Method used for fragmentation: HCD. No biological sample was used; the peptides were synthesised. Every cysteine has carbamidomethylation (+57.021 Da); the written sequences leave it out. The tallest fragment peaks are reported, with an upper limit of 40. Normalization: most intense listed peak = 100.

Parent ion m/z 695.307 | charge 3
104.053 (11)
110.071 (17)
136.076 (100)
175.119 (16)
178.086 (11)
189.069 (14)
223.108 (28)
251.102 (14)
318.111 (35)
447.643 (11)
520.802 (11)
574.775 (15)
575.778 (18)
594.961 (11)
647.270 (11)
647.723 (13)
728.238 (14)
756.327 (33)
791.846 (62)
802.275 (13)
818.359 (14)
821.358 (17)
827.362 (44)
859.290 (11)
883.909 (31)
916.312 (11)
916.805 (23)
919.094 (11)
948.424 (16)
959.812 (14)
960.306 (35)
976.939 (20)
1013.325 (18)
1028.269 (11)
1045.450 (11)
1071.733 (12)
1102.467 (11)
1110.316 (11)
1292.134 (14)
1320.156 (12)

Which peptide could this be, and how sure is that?
#1 MGELAASANHGHSPCYPER | 0.99

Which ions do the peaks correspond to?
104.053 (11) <M immonium>
110.071 (17) <H immonium>
136.076 (100) <Y immonium>
175.119 (16) <y1>
178.086 (11) <none>
189.069 (14) <b2>
223.108 (28) <none>
251.102 (14) <none>
318.111 (35) <b3>
447.643 (11) <none>
520.802 (11) <none>
574.775 (15) <none>
575.778 (18) <none>
594.961 (11) <none>
647.270 (11) <none>
647.723 (13) <none>
728.238 (14) <none>
756.327 (33) <y13++>
791.846 (62) <y14++>
802.275 (13) <none>
818.359 (14) <y15-H2O++>
821.358 (17) <y6>
827.362 (44) <y15++>
859.290 (11) <none>
883.909 (31) <y16++>
916.312 (11) <none>
916.805 (23) <none>
919.094 (11) <none>
948.424 (16) <y17++>
959.812 (14) <none>
960.306 (35) <none>
976.939 (20) <y18++>
1013.325 (18) <none>
1028.269 (11) <none>
1045.450 (11) <y8>
1071.733 (12) <none>
1102.467 (11) <y9>
1110.316 (11) <none>
1292.134 (14) <none>
1320.156 (12) <none>